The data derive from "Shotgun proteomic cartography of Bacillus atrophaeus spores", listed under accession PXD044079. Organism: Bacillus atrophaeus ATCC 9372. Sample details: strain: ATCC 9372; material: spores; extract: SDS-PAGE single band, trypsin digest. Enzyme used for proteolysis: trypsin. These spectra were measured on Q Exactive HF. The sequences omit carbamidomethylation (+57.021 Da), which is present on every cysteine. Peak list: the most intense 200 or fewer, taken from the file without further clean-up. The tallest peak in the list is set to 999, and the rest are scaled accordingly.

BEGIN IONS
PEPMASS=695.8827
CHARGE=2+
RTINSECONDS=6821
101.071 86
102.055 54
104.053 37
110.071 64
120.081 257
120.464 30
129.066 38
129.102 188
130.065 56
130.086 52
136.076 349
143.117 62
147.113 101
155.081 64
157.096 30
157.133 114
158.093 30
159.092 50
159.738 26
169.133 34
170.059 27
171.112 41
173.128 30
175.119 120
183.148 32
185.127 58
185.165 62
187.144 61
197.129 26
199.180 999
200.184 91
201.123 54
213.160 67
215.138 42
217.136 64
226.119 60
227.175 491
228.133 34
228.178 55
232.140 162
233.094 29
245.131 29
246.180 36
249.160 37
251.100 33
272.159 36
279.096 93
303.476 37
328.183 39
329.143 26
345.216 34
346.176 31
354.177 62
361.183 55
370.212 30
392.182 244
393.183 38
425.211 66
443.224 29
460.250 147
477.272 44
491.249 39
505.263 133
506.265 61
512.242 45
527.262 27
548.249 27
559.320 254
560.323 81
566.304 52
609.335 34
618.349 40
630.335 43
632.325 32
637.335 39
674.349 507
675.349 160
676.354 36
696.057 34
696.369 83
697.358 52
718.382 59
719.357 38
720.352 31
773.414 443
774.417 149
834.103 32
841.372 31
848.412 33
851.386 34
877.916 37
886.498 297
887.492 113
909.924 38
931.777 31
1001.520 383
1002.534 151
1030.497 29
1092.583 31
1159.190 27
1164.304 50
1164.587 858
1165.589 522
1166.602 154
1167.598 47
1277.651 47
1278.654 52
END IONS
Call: IIYDLVDVVEGR - confident
Modifications: none; Theoretical neutral mass: 1389.7504 Da; Precursor error: +0.3 ppm; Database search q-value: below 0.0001; Taxon: Bacillus atrophaeus; Order taken from the database: none
Explained peaks: y1 +R at 175.119 | y2 +G at 232.140 | y3 +E at 361.183 | y4 +V at 460.250 | y5 +V at 559.320 | y6 +D at 674.349 | y7 +V at 773.414 | y8 +L at 886.498 | y9 +D at 1001.520 | y10 +Y at 1164.587 | b2 +II at 227.175 | b4 +YD at 505.263 | b5 +L at 618.349 | y1-NH3 at 158.093 | y4-NH3 at 443.224 | y11-H2O 2+ at 630.335 | a2 at 199.180 | a4 at 477.272 | LV-CO internal at 185.165 | LV internal at 213.160 | YD-CO internal at 251.100 | YD internal at 279.096 | IYD internal at 392.182 | YDLV internal at 491.249 | imm(E) at 102.055 | imm(Y) at 136.076 | a2 isotope at 200.184 | b2 isotope at 228.178 | IYD internal isotope at 393.183 | b4 isotope at 506.265 | y5 isotope at 560.323 | y6 isotope at 675.349 | y6 2nd isotope at 676.354 | y7 isotope at 774.417 | y10 isotope at 1165.589 | y10 2nd isotope at 1166.602 | y10 3rd isotope at 1167.598